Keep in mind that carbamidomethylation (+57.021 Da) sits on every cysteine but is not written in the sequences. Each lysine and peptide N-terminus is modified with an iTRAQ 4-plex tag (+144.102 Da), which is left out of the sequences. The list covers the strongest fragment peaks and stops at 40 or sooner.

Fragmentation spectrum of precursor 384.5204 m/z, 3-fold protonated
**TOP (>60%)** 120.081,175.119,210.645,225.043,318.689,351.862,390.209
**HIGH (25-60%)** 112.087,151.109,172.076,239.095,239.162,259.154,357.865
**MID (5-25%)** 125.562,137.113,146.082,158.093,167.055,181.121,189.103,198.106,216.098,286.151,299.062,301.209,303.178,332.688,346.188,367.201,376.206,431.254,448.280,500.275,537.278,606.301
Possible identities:
#1 RFS(ph)FSQR | 99%
Modifications: phosphorylation on S3
Formula: C45[13C]3H75N15[15N]O15P
Theoretical neutral mass: 1150.5406 Da
Bond coverage: 6 of 6
Taxon: Mus musculus
Peak annotations:
112.087: imm R-NH3
120.081: imm F
151.109: b1++
158.093: y1-NH3+
175.119: y1+
216.098: internal SQ
259.154: b3-H3PO4++
286.151: y2-NH3+
301.209: b1+
303.178: y2+
332.688: b4-H3PO4++
351.862: p-H3PO4+++
376.206: b5-H3PO4++
390.209: y3+
431.254: b2-NH3+
448.280: b2+
537.278: y4+
606.301: y5-H3PO4+

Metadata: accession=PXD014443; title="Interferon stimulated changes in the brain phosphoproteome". The origin of the sample is Mus musculus. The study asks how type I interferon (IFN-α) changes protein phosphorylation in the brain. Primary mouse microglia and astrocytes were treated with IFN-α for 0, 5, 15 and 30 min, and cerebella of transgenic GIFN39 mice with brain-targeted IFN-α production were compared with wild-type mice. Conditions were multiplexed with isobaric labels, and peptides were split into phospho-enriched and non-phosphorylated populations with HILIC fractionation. The sample: material: primary astrocytes; extract: singly phosphorylated peptides; fraction: 2. The sample was digested using trypsin. Spectrometer: Q Exactive.